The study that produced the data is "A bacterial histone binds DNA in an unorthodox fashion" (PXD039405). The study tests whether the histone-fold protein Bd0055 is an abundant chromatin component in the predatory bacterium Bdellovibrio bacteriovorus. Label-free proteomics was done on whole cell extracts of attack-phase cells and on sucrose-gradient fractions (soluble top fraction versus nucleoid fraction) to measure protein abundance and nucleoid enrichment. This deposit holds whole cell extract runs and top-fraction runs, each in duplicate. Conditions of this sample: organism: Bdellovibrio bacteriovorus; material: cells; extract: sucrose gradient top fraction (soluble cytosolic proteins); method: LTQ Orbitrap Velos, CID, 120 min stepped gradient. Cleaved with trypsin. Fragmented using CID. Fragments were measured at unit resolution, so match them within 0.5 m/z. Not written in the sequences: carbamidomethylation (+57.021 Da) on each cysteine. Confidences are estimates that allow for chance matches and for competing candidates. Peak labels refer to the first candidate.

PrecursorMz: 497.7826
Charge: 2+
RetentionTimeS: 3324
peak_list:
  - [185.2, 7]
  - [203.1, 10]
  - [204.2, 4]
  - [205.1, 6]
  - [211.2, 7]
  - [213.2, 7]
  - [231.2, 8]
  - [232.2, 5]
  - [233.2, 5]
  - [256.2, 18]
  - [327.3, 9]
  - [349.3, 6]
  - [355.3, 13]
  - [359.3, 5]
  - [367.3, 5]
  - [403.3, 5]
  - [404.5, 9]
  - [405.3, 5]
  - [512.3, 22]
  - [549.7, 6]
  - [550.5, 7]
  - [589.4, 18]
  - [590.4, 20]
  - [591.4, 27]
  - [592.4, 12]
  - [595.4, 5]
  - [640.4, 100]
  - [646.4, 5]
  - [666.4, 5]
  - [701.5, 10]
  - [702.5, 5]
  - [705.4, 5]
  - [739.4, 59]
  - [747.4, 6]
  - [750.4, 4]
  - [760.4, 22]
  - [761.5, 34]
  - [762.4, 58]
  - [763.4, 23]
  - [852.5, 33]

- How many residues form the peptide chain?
  9 residues long.

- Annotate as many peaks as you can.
  y2-NH3 = 231.2 | b3 = 256.2 | a4 = 327.3 | y3 = 349.3 | b4 = 355.3 | y4 = 512.3 | y5 = 640.4 | b6 = 646.4 | y6 = 739.4 | b7 = 747.4 | y7 = 852.5

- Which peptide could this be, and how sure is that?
  AALVQYTTK
Est. probability: 99%

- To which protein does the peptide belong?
  Putative pyruvate, phosphate dikinase regulatory protein (Bd1093, Q6MNY2, Bdellovibrio bacteriovorus), residues 27 to 35.

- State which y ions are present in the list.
  y3, y4, y5, y6 and y7.

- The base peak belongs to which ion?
  The peak at m/z 640.4 is the ion y5, which here means the last 5 residues (QYTTK), charge 1+.